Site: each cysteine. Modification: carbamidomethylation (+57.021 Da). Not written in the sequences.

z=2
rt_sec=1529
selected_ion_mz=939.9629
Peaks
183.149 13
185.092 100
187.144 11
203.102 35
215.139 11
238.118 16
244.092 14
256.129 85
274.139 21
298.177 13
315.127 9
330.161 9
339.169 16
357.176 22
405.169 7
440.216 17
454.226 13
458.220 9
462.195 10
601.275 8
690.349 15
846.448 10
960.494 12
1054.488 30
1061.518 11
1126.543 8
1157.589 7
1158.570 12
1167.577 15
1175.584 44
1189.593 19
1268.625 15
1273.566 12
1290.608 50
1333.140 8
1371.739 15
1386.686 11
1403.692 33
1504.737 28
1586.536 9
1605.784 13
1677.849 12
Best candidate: TTATTLDNTNRPIQDAF
Probability correct: 99%
PTMs: none
Molecular formula: C79H127N23O30
Theoretical neutral mass: 1877.9119 Da
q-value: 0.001
From protein: Putative tripeptidyl-peptidase II (11436744, G7KU92)
Position in protein: 619-635
Stretches of unproven order: N8-T9, P12-F17
Peaks accounted for: 690.349 y6 | 846.448 y7 | 960.494 y8 | 1175.584 y10 | 1290.608 y11 | 1403.692 y12 | 1504.737 y13 | 1605.784 y14 | 203.102 b2 | 274.139 b3 | 1189.593 b11 | 462.195 y4-18 | 185.092 b2-18 | 256.129 b3-18 | 357.176 b4-18 | 458.220 b5-18 | 1268.625 b12-18 | 187.144 int. TL-28 | 215.139 int. TL | 244.092 int. QD | 315.127 int. QDA

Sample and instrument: Sample from Medicago x varia. The peptides were measured without protease digestion.